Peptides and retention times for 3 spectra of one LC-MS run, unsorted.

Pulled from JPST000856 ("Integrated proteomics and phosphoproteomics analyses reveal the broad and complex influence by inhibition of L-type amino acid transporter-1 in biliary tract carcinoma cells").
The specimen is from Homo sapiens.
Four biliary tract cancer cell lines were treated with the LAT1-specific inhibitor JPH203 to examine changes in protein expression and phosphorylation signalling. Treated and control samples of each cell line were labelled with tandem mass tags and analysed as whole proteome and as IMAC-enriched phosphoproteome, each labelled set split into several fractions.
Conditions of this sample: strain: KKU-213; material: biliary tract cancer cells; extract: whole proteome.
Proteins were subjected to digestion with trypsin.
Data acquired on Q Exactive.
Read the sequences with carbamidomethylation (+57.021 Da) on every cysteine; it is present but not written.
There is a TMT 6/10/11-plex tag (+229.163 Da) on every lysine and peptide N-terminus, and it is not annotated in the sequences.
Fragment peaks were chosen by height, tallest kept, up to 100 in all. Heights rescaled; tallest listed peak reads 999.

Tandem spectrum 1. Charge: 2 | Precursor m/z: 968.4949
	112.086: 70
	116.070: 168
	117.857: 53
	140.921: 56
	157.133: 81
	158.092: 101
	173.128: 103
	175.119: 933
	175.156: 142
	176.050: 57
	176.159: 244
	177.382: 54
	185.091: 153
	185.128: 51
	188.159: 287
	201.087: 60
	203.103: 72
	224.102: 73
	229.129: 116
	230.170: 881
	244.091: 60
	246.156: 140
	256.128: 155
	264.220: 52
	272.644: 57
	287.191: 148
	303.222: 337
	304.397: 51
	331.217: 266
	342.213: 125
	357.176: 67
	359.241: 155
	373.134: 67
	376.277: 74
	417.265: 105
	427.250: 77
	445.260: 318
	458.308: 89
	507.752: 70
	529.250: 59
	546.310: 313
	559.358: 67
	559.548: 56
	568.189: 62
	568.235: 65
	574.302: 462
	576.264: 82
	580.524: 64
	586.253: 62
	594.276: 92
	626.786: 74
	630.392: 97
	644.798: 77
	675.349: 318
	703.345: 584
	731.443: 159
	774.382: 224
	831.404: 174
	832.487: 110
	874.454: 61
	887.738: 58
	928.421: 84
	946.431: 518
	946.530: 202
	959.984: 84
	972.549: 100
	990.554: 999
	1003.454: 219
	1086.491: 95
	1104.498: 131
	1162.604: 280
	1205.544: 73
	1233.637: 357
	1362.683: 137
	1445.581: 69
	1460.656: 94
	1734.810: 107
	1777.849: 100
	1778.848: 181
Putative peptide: TNEEAGDGTTTATVLAR
Posterior probability: 0.99
Fragment matches: 990.554 = y10 | 175.119 = y1 | 230.170 = whole tag | 703.345 = b4 | 946.431 = b7 | 574.302 = b3 | 1233.637 = y13 | 303.222 = a1 | 675.349 = a4 | 445.260 = b2 | 546.310 = a3 | 1162.604 = y12 | 331.217 = b1 | 774.382 = b5 | 1003.454 = b8 | 831.404 = b6 | 731.443 = y7 | 359.241 = y3 | 185.091 = int(TT-H2O) | 246.156 = y2 | 1362.683 = y14 | 1104.498 = b9 | 342.213 = y3-NH3 | 229.129 = y2-NH3 | 832.487 = y8 | 417.265 = a2 | 158.092 = y1-NH3 | 972.549 = y10-H2O | 630.392 = y6 | 1086.491 = b9-H2O | 1460.656 = b13-H2O | 458.308 = y4 | 928.421 = b7-H2O | 959.984 = p-NH3(2+) | 157.133 = int(LA-CO) | 427.250 = b2-H2O | 1205.544 = b10 | 203.103 = int(TT) | 112.086 = imm. R-NH3 | 373.134 = int(NEE) | 559.358 = y5 | 244.091 = int(NE) | 201.087 = int(EA) | 185.128 = int(LA)
RT: 65.9 min

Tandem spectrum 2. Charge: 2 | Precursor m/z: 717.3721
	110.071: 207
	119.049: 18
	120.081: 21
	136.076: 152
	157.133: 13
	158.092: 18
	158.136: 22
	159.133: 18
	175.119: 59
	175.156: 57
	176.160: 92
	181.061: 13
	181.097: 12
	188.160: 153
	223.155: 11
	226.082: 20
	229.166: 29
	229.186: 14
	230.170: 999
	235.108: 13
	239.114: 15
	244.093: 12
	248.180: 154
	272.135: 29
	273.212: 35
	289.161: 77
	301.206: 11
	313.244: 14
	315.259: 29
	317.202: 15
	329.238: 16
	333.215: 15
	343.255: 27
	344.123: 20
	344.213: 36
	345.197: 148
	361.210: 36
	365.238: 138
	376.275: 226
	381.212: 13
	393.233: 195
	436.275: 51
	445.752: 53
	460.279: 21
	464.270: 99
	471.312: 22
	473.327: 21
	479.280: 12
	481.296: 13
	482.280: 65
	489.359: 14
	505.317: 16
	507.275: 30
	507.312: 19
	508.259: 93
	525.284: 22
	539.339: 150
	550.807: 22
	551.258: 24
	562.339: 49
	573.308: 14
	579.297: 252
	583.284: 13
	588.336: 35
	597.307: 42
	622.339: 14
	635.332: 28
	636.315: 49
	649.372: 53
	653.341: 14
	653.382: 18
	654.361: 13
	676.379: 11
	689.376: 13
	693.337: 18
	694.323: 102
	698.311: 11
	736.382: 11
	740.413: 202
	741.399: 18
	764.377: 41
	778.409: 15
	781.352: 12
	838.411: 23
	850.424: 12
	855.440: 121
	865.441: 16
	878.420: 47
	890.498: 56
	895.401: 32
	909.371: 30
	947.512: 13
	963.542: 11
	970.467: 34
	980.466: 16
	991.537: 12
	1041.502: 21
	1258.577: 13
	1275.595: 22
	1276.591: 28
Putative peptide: YAN(deam)N(deam)SNYK
Posterior probability: 0.98
Fragment matches: 230.170 = whole tag | 579.297 = b3 | 376.275 = y1 | 740.413 = y4 | 393.233 = b1 | 136.076 = imm. Y | 539.339 = y2 | 365.238 = a1 | 855.440 = y5 | 694.323 = b4 | 464.270 = b2 | 436.275 = a2 | 970.467 = y6 | 895.401 = b6 | 838.411 = y5-NH3 | 1041.502 = y7 | 653.382 = y3 | 781.352 = b5
RT: 59.9 min

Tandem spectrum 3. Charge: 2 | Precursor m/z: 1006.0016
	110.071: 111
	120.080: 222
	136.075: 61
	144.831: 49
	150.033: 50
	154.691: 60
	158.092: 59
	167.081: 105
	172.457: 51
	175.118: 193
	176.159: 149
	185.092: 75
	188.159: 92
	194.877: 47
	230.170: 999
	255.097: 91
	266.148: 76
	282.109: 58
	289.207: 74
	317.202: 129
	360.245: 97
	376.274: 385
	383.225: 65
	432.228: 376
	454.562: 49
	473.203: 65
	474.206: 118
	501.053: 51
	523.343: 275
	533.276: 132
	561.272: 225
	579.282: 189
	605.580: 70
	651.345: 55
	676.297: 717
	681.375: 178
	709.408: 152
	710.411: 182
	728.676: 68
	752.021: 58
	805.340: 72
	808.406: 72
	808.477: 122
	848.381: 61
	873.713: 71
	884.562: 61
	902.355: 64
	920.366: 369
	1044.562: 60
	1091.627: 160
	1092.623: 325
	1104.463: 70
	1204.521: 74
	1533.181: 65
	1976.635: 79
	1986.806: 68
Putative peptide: SDEN(deam)EDPSVVGEFK
Posterior probability: 0.99
Fragment matches: 230.170 = whole tag | 676.297 = b4 | 376.274 = y1 | 432.228 = b2 | 920.366 = b6 | 523.343 = y2 | 561.272 = b3 | 120.080 = imm. F | 1091.627 = y8 | 709.408 = y4 | 533.276 = a3 | 317.202 = b1 | 808.477 = y5 | 167.081 = int(PS-H2O) | 185.092 = int(PS) | 289.207 = a1 | 805.340 = b5 | 383.225 = int(PSVV) | 902.355 = b6-H2O
RT: 90.8 min